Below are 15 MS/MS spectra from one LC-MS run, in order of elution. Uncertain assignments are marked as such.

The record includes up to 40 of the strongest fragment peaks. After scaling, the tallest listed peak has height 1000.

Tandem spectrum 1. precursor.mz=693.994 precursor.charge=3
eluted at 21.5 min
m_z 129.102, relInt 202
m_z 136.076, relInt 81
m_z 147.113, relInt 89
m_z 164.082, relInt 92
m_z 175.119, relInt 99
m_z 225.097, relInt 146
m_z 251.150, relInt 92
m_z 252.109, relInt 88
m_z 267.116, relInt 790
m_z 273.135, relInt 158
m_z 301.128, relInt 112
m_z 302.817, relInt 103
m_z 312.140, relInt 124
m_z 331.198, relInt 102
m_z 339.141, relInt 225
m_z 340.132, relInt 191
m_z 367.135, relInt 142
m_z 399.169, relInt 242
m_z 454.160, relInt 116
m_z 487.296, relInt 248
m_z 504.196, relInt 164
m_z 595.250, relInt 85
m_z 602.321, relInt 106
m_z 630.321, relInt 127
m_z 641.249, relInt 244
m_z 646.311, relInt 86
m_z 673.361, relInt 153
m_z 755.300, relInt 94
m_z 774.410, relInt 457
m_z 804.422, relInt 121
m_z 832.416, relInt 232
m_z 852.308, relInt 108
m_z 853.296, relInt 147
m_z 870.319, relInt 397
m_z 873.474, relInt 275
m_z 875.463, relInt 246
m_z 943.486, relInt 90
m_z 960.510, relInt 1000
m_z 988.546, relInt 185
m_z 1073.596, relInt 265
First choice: N[Deamidated]NHSAETDHLSVTADRPSK
Conf.: uncertain
Alternative assignments: NN[Deamidated]HSAETDHLSVTADRPSK (outside chance)
These differ only in where the modification sits.
Source protein: Colicin (PMIP30, B1VJ71)
Precursor neutral mass: 2078.960 Da
Peak identities, assuming the first: 960.510 (y9), 774.410 (y7), 870.319 (b8), 873.474 (y8), 1073.596 (y10), 487.296 (y4), 339.141 (a3), 129.102 (y1-18), 504.196 (b9^2+), 673.361 (y6), 853.296 (b8-17), 225.097 (internal HS), 367.135 (b3), 454.160 (b4), 852.308 (b8-18), 602.321 (y5), 331.198 (y3), 755.300 (b7), 251.150 (internal HL), 943.486 (y9-17), 147.113 (y1), 252.109 (internal NH), 595.250 (b11-18^2+)

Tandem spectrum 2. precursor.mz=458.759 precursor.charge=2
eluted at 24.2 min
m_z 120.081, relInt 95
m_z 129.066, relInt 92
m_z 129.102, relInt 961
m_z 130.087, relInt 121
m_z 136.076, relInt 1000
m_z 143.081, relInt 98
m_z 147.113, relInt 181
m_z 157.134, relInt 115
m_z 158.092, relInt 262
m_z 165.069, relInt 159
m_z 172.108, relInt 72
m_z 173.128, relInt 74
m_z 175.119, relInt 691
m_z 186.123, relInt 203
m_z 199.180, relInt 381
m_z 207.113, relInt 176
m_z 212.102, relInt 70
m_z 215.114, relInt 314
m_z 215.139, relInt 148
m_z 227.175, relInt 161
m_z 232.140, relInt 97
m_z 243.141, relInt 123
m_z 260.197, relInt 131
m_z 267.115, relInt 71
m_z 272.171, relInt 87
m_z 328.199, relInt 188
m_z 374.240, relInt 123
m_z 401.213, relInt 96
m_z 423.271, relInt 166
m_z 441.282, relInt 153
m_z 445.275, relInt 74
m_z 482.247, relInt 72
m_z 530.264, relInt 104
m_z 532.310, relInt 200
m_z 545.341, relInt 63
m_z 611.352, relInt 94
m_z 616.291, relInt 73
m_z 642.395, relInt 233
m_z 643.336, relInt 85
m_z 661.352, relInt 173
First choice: AAIESAGGKI
Conf.: probable
Chemical formula: C39H69N11O14
Source protein: Large ribosomal subunit protein uL15 (rplO, B4F1K3)
Precursor neutral mass: 915.503 Da
Cleavage: one end was not made by the enzyme
Peak identities: 532.310 (y6), 661.352 (y7), 260.197 (y2), 374.240 (y4), 143.081 (b2), 643.336 (y7-18), 445.275 (y5)

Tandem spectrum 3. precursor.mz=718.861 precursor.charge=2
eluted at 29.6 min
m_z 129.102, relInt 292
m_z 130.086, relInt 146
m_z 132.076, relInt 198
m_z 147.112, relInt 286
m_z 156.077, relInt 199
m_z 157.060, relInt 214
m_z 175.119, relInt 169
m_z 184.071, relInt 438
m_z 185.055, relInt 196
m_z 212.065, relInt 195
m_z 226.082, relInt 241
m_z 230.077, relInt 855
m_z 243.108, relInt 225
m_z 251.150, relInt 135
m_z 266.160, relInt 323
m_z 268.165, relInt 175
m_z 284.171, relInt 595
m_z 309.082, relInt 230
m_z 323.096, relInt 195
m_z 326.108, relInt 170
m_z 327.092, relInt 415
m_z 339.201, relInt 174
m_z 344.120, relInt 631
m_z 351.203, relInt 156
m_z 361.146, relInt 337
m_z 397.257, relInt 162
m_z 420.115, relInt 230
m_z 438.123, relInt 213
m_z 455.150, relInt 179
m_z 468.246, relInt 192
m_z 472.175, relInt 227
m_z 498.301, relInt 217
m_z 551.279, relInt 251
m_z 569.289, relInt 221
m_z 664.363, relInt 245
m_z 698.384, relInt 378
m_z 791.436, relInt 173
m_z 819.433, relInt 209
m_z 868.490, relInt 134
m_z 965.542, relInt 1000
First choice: N[Deamidated]NNQPGIAETIHK
Conf.: uncertain
Alternative assignments: NN[Deamidated]NQPGIAETIHK (uncertain)
These differ only in where the modification sits.
Source protein: Hydrolase (PMI0600, B4ESU0)
Precursor neutral mass: 1435.707 Da
Peak identities, assuming the first: 965.542 (y9), 230.077 (b2), 344.120 (b3), 284.171 (y2), 327.092 (b3-17), 698.384 (y6), 266.160 (y2-18), 129.102 (y1-18), 147.112 (y1), 472.175 (b4), 243.108 (internal NQ), 569.289 (internal PGIAET), 498.301 (y4), 212.065 (b2-18), 468.246 (internal PGIAE), 455.150 (b4-17), 268.165 (internal PGI), 339.201 (internal PGIA), 326.108 (b3-18), 397.257 (y3), 130.086 (y1-17), 251.150 (internal IH), 868.490 (y8)

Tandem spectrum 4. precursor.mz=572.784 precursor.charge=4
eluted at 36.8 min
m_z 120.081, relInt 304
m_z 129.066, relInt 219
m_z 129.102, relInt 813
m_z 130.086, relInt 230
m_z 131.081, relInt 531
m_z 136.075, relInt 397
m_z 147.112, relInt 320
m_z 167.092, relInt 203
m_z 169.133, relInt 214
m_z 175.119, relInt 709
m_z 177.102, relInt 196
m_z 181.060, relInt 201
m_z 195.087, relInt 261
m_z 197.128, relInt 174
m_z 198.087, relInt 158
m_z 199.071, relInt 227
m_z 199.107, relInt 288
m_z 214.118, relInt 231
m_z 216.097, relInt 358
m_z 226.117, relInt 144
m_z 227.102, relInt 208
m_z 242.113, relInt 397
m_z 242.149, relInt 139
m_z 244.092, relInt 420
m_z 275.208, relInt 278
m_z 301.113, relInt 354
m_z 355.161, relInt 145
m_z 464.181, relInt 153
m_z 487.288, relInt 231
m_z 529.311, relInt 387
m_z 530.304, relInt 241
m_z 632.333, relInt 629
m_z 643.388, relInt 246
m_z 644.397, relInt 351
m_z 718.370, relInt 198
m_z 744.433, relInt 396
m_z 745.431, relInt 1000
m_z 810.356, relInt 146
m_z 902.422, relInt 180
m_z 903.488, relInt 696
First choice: NEGYLQSQLGNPEGADKPN[Deamidated]KK
Conf.: probable
Chemical formula: C97H154N28O36
Source protein: Fructose-bisphosphate aldolase (fbaA, B4EUH9)
Precursor neutral mass: 2287.107 Da
Peak identities: 129.102 (y1-18), 244.092 (b2), 136.075 (imm(Y)), 216.097 (a2), 301.113 (b3), 147.112 (y1), 275.208 (y2), 487.288 (y4), 130.086 (y1-17), 464.181 (b4), 355.161 (internal PEGA)

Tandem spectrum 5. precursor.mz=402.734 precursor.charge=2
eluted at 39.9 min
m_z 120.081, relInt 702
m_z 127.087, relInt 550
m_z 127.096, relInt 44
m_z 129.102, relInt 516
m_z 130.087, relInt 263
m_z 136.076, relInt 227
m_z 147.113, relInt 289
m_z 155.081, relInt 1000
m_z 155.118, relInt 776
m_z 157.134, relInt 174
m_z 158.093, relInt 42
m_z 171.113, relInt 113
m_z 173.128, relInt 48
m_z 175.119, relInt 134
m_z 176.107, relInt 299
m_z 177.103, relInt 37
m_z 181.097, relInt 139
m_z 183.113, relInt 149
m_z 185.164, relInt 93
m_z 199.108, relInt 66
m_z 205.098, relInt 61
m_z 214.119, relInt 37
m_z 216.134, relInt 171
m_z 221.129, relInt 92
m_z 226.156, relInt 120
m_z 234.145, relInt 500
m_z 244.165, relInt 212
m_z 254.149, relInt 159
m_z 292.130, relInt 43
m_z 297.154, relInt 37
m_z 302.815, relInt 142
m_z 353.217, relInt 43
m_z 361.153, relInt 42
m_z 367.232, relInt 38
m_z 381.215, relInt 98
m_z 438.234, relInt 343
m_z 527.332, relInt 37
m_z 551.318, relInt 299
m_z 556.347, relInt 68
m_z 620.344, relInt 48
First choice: [Delta:H(2)C(2)]-AGVIGFSK
Conf.: probable
Source protein: 3-oxoacyl-[acyl-carrier-protein] reductase (fabG, B4ETC9)
Precursor neutral mass: 803.453 Da
Peak identities: 155.081 (b2), 120.081 (imm(F)), 127.087 (a2), 129.102 (y1-18), 234.145 (y2), 438.234 (y4), 551.318 (y5), 147.113 (y1), 130.087 (y1-17), 216.134 (y2-18), 254.149 (b3), 226.156 (a3), 171.113 (internal IG), 381.215 (y3), 205.098 (internal GF), 292.130 (internal GFS), 367.232 (b4), 177.103 (internal GF-28)

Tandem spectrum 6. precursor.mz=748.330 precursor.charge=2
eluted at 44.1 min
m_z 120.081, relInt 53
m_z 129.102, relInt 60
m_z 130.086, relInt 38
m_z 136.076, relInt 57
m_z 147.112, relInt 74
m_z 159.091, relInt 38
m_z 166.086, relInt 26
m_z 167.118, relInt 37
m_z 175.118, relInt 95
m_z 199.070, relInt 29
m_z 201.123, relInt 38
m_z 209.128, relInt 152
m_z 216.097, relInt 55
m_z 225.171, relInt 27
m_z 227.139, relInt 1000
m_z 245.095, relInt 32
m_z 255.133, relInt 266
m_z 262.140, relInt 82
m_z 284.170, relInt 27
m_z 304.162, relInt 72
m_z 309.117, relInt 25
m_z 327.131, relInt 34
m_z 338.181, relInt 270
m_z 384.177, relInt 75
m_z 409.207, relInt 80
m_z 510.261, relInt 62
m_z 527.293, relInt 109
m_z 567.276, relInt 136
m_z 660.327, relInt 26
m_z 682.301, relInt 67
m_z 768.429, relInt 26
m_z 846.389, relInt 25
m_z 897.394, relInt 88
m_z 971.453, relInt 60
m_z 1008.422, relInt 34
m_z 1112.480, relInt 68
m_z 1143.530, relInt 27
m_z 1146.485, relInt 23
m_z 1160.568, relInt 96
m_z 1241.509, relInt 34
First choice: [Delta:H(2)C(2)]-DLESQSQDGTFDK
Conf.: probable
Source protein: Small ribosomal subunit protein uS2 (rpsB, B4F2D3)
Precursor neutral mass: 1494.645 Da
Peak identities: 227.139 (a2), 255.133 (b2), 567.276 (y5), 897.394 (y8), 262.140 (y2), 409.207 (y3), 384.177 (b3), 147.112 (y1), 1112.480 (y10), 682.301 (y6), 510.261 (y4), 129.102 (y1-18), 216.097 (internal SQ), 120.081 (imm(F)), 130.086 (y1-17), 1008.422 (y9-17), 1241.509 (y11)

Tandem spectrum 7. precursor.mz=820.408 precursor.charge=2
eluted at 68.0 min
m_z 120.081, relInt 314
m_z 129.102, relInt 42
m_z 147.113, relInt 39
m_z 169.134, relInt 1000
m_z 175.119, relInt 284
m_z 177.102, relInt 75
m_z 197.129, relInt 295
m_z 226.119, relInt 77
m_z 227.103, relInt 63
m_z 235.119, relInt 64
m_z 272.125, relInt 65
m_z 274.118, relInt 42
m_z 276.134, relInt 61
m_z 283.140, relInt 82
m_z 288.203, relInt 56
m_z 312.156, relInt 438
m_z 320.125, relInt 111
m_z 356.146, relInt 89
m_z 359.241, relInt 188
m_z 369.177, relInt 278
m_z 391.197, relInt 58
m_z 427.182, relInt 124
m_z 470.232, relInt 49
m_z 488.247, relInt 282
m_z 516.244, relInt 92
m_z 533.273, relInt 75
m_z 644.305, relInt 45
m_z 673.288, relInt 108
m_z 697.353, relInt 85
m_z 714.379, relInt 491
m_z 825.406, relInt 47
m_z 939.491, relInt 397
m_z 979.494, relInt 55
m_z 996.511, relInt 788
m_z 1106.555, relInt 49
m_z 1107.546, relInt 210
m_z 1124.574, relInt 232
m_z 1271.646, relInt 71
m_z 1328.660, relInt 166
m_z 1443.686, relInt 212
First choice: PVDGFQGPQPEEAIR
Conf.: secure
Chemical formula: C72H110N20O24
Source protein: Thioredoxin (PMI2169, B4F1N7)
Precursor neutral mass: 1638.801 Da
Peak identities: 169.134 (a2), 996.511 (y9), 714.379 (y6), 312.156 (b3), 939.491 (y8), 120.081 (imm(F)), 197.129 (b2), 175.119 (y1), 488.247 (a5), 369.177 (b4), 1124.574 (y10), 1443.686 (y13), 1107.546 (y10-17), 359.241 (y3), 1328.660 (y12), 427.182 (internal PEEA), 320.125 (internal DGF), 516.244 (b5), 356.146 (internal PEE), 697.353 (y6-17), 283.140 (internal QGP), 226.119 (internal PQ), 1271.646 (y11), 272.125 (internal VDG), 227.103 (internal PE), 276.134 (internal FQ), 288.203 (y2), 979.494 (y9-17), 1106.555 (y10-18), 825.406 (y7-17), 644.305 (b6)

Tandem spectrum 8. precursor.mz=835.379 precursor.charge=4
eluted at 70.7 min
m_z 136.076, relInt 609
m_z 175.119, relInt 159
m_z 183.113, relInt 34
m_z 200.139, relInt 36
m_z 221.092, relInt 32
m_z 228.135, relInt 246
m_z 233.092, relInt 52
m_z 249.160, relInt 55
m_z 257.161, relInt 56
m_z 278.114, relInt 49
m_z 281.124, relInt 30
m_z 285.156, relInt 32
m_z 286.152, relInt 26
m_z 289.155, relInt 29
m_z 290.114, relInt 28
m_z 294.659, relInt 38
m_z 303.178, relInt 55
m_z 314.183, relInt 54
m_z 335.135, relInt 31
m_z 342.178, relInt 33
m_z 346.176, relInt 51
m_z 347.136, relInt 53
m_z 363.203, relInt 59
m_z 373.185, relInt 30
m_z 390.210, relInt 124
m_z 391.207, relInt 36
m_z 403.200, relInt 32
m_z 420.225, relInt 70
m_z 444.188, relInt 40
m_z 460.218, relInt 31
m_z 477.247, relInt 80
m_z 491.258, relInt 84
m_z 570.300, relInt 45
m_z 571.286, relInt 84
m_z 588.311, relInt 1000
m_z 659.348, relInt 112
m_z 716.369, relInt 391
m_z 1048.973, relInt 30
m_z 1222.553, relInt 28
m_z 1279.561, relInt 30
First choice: no peptide assigned
Precursor neutral mass: 3337.487 Da

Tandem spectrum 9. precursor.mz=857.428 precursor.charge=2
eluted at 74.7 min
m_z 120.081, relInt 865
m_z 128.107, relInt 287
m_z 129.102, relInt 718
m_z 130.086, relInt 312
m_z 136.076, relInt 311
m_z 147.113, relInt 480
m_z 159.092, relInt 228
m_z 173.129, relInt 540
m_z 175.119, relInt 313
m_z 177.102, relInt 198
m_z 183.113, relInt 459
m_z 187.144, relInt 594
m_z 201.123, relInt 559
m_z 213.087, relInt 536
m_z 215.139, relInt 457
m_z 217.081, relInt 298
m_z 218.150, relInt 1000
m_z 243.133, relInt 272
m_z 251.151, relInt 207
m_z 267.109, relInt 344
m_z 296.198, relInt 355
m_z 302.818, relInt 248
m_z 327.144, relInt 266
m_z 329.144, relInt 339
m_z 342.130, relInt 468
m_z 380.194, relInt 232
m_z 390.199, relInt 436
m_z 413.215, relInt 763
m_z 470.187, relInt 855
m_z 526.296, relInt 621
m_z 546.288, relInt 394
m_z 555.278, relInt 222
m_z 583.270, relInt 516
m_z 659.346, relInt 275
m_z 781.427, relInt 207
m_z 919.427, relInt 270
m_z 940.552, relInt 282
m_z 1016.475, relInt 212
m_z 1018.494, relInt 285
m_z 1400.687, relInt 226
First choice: IPDEQIVC[Carbamidomethyl]NVGVGN[Deamidated]AK
Conf.: probable
Chemical formula: C72H120N20O26S
Source protein: Universal stress protein (PMI1954, B4F0H2)
Precursor neutral mass: 1712.841 Da
Peak identities: 218.150 (y2), 470.187 (internal PDEQ), 129.102 (y1-18), 201.123 (y2-17), 583.270 (b5), 147.113 (y1), 342.130 (internal PDE), 390.199 (y4), 546.288 (y6), 329.144 (internal GVGN[Deamidated]), 130.086 (y1-17), 1018.494 (y10), 919.427 (y9), 555.278 (a5)

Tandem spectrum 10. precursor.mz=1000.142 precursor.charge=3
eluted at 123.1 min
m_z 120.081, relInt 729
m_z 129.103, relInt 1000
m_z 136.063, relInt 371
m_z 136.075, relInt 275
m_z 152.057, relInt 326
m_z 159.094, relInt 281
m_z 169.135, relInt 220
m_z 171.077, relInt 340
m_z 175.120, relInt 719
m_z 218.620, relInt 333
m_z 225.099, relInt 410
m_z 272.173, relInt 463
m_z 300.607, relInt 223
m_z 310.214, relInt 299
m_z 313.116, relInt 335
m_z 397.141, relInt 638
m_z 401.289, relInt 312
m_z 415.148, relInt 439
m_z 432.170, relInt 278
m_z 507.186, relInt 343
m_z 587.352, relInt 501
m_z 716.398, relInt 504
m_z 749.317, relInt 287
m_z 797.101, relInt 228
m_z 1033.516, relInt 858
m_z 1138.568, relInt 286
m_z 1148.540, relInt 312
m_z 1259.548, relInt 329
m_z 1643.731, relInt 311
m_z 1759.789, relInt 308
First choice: QSDTFKPVLSHN[Deamidated]GFYQDSTEEGELLR
Conf.: probable
Chemical formula: C131H196N34O47
Source protein: Cell division protein ZapD (zapD, B4F0Z5)
Precursor neutral mass: 2997.404 Da
Peak identities: 1033.516 (y9), 120.081 (imm(F)), 175.120 (y1), 716.398 (y6), 587.352 (y5), 415.148 (b4-17), 225.099 (internal SH), 313.116 (b3-18), 401.289 (y3), 1148.540 (y10), 1643.731 (y14), 310.214 (internal PVL), 432.170 (b4), 136.075 (imm(Y))

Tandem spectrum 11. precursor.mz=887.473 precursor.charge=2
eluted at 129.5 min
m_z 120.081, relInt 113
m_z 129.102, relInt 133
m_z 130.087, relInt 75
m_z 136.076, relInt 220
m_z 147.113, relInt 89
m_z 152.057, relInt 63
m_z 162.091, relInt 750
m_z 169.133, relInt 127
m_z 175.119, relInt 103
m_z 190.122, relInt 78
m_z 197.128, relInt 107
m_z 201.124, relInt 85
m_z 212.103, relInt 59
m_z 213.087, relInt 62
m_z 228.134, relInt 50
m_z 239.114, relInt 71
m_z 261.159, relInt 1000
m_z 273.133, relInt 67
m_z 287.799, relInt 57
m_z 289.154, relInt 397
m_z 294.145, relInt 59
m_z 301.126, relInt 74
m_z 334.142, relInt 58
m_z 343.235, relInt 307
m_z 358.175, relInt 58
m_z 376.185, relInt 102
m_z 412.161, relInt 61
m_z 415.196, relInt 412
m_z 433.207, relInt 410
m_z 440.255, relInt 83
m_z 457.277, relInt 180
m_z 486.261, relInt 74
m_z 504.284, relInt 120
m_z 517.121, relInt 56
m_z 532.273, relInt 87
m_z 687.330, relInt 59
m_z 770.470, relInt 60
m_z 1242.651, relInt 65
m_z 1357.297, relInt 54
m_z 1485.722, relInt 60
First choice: [Delta:H(2)C(2)]-VYSGVVNSGDTVLNPVK
Conf.: probable
Source protein: Elongation factor G (fusA, B4EYV7)
Precursor neutral mass: 1772.931 Da
Peak identities: 261.159 (a2), 415.196 (b4-18), 433.207 (b4), 289.154 (b2), 343.235 (y3), 136.076 (imm(Y)), 457.277 (y4), 129.102 (y1-18), 169.133 (internal PV-28), 504.284 (a5), 197.128 (internal PV), 376.185 (b3), 147.113 (y1), 532.273 (b5), 201.124 (internal TV), 440.255 (y4-17), 130.087 (y1-17), 1242.651 (y12), 770.470 (y7), 212.103 (internal NP), 358.175 (b3-18), 228.134 (internal LN)

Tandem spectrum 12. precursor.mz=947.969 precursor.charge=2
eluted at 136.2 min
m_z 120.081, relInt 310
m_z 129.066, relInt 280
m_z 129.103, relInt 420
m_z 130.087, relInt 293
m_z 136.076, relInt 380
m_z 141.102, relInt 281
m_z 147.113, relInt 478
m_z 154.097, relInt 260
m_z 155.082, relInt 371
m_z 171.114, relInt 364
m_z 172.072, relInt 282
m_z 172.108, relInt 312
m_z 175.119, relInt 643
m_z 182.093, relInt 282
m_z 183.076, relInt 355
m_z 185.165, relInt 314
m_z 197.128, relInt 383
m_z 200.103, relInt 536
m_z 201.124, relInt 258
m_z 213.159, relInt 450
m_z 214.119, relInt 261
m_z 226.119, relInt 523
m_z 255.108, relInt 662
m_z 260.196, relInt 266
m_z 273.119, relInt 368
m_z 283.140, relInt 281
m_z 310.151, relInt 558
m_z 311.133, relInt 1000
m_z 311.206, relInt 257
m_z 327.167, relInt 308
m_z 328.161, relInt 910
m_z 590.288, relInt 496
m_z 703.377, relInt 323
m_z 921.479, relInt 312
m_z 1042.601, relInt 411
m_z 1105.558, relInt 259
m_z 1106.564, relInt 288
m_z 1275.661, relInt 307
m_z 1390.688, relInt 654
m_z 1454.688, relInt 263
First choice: QAQIN[Deamidated]GLTM[Oxidation]AFISQAER
Conf.: favoured
Precursor neutral mass: 1893.923 Da
Peak identities: 311.133 (b3-17), 328.161 (b3), 1390.688 (y13-64), 175.119 (y1), 310.151 (b3-18), 200.103 (b2), 590.288 (y5), 183.076 (b2-17), 703.377 (y6), 921.479 (y8), 172.108 (a2), 120.081 (imm(F)), 1275.661 (y12-64), 1106.564 (y10-64 isotope), 182.093 (b2-18), 1454.688 (y13), 1105.558 (y10-64)

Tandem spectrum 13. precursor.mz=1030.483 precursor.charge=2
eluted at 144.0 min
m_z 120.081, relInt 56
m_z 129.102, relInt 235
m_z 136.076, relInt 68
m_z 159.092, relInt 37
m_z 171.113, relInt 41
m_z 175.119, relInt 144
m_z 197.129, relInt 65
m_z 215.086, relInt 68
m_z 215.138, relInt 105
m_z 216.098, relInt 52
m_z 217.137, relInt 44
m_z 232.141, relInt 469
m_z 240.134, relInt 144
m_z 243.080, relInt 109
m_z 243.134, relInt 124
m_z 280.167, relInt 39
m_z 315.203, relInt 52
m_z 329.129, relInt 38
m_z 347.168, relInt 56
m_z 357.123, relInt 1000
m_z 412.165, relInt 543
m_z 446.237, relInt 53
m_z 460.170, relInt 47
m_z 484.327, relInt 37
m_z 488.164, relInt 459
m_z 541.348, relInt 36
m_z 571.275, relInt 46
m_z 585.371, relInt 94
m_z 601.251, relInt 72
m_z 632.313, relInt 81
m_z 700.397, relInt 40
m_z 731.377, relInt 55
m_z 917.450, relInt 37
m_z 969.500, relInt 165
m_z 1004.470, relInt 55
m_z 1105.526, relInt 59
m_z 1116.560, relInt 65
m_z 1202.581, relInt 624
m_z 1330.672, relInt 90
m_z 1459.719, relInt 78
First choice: C[Pyro-carbamidomethyl]VNMLEKPTSGEVWVDGR
Conf.: favoured
Precursor neutral mass: 2058.951 Da
Peak identities: 357.123 (b3), 1202.581 (y11), 232.141 (y2), 488.164 (b4), 175.119 (y1), 243.134 (internal LE), 243.080 (b2), 215.138 (internal LE-28), 1330.672 (y12), 632.313 (y5), 1459.719 (y13), 601.251 (b5), 215.086 (a2), 1105.526 (y10), 347.168 (y3), 1004.470 (y9), 731.377 (y6), 446.237 (y4), 460.170 (a4), 571.275 (internal PTSGEV), 329.129 (a3), 917.450 (y8), 159.092 (imm(W))

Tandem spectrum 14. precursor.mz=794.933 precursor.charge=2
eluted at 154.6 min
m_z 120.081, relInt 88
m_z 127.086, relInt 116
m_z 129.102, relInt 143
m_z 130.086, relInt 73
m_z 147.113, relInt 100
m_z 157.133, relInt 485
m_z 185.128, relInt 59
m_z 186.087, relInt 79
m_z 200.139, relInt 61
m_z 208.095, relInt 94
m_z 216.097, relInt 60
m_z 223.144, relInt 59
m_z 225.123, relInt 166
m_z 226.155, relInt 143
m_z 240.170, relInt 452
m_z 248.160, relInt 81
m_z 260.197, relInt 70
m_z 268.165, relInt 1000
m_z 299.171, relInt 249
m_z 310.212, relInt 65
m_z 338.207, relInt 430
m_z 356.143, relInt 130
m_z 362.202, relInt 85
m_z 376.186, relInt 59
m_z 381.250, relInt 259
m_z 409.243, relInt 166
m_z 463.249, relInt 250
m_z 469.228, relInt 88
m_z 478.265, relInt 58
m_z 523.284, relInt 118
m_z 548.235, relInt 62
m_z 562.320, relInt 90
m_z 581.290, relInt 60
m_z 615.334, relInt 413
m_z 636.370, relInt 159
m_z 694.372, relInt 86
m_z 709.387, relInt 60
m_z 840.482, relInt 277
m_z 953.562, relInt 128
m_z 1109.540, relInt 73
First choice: [Delta:H(2)C(2)]-IQLVGDDLFVTNTK
Conf.: probable
Source protein: Enolase (eno, B4EUF7)
Precursor neutral mass: 1587.851 Da
Peak identities: 268.165 (b2), 240.170 (a2), 381.250 (b3), 463.249 (y4), 129.102 (y1-18), 147.113 (y1), 562.320 (y5), 120.081 (imm(F)), 362.202 (y3), 248.160 (y2), 130.086 (y1-17), 1109.540 (y10), 709.387 (y6), 376.186 (internal DLF)

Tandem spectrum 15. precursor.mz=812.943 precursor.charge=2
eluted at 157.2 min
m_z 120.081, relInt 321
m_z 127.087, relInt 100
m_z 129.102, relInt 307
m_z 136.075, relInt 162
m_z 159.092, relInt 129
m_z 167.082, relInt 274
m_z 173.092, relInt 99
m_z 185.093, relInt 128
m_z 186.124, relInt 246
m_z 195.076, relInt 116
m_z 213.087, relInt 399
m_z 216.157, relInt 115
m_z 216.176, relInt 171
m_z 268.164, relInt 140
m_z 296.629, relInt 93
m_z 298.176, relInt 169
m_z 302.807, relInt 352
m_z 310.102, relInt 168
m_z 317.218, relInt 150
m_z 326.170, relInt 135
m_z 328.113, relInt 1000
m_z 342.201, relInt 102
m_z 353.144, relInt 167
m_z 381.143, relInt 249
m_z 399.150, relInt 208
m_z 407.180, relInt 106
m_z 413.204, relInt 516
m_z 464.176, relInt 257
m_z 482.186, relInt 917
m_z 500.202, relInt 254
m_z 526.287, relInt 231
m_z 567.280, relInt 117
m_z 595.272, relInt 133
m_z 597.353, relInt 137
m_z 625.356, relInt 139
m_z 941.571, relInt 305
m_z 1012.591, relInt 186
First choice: [Delta:H(2)C(2)]-EGDATLAPSLDLVGKI
Conf.: uncertain
Precursor neutral mass: 1623.871 Da
Peak identities: 328.113 (b3), 482.186 (b5-18), 413.204 (internal PSLD), 213.087 (b2), 941.571 (y9), 500.202 (b5), 381.143 (b4-18), 186.124 (internal GK), 526.287 (internal PSLDL), 399.150 (b4), 298.176 (internal PSL), 310.102 (b3-18), 317.218 (y3), 625.356 (internal PSLDLV), 595.272 (b6-18), 185.093 (a2), 195.076 (b2-18), 342.201 (internal LDL), 173.092 (internal AT)

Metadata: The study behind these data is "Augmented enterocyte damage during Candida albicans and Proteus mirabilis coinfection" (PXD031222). Species listed for the study: Candida albicans and Proteus mirabilis HI4320. Proteins were digested with trypsin. These spectra were measured on Q Exactive HF.